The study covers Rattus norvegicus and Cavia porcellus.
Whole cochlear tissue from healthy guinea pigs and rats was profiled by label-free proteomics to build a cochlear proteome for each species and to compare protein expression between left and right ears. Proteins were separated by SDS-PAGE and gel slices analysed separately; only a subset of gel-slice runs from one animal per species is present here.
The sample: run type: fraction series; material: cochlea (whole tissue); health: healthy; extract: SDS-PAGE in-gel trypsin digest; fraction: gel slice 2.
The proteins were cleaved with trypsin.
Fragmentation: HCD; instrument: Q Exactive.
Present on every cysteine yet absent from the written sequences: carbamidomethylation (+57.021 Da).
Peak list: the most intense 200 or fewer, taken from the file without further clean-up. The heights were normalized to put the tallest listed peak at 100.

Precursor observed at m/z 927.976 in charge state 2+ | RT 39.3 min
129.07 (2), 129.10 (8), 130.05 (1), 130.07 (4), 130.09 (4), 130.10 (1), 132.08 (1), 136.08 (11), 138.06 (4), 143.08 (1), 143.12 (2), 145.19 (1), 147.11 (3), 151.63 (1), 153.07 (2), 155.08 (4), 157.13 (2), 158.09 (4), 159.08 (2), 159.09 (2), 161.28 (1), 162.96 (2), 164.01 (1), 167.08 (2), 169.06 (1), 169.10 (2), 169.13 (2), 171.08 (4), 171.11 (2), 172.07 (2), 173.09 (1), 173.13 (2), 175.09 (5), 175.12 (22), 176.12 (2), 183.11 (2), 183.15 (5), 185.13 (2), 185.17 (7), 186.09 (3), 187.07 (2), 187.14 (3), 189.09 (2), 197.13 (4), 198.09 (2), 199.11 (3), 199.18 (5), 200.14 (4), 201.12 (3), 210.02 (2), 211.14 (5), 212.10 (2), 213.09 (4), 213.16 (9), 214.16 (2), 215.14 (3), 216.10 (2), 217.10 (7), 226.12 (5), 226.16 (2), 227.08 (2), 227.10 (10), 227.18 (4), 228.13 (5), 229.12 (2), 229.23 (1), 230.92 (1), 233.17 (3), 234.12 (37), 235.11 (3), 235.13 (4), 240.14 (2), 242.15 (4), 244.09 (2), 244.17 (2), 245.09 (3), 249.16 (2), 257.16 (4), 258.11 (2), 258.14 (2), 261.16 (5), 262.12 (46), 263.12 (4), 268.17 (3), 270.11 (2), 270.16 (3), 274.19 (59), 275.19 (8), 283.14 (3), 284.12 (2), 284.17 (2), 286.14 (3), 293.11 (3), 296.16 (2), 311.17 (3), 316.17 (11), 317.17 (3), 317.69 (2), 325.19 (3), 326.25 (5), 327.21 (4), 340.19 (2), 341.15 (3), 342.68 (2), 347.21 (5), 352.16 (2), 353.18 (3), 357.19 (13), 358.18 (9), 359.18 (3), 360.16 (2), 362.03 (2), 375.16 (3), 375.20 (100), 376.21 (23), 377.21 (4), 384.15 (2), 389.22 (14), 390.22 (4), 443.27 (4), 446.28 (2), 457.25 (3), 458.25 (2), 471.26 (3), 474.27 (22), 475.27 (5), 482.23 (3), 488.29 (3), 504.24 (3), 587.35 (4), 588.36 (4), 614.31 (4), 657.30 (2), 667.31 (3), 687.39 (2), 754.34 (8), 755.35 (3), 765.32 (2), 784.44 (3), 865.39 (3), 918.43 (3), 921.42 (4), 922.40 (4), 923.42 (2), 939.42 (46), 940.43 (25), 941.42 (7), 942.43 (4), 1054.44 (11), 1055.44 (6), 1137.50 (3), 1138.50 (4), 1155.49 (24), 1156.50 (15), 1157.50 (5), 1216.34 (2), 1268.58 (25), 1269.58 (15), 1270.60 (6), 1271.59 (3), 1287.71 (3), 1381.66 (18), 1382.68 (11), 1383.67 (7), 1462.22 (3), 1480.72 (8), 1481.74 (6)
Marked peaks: imm(Y) at 136.08; y1-NH3 at 158.09; y1 at 175.12; y1 iso1 at 176.12; int LV-CO at 185.17; int GQ at 186.09; int IT-CO at 187.14; int IT-H2O at 197.13; int QS-H2O at 198.09; int II-CO at 199.18; int LV at 213.16; int IT at 215.14; int QS at 216.10; int II at 227.18; int FL-CO at 233.17; a2 at 234.12; a2 iso1 at 235.13; b2-NH3 at 245.09; y2-NH3 at 257.16; int FL at 261.16; b2 at 262.12; b2 iso1 at 263.12; y2 at 274.19; y2 iso1 at 275.19; int LVI at 326.25; a3 at 347.21; b3-H2O at 357.19; b3-NH3 at 358.18; b3-NH3 iso1 at 359.18; b3 at 375.20; b3 iso1 at 376.21; b3 iso2 at 377.21; y3 at 389.22; y3 iso1 at 390.22; b4-NH3 at 457.25; b4 at 474.27; b4 iso1 at 475.27; y4 at 504.24; b5 at 587.35; y5 at 667.31; y6 at 754.34; y8-NH3 at 922.40; y8 at 939.42; y8 iso1 at 940.43; y9 at 1054.44; y9 iso1 at 1055.44; y10 at 1155.49; y10 iso1 at 1156.50; y10 iso2 at 1157.50; y11 at 1268.58; y11 iso1 at 1269.58; y12 at 1381.66; y12 iso1 at 1382.68; y12 iso2 at 1383.67; y13 at 1480.72
Call: NFLVIITDGQSYDDVR
Conf.: 0.99
Molecular formula: C82H127N21O28
Calculated mass: 1853.9159 Da
Matched intensity: 68%
Backbone bonds with an ion: 13 of 15
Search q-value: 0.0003
Protein match: Cochlin (COCH, P84552)
Protein positions: 468-483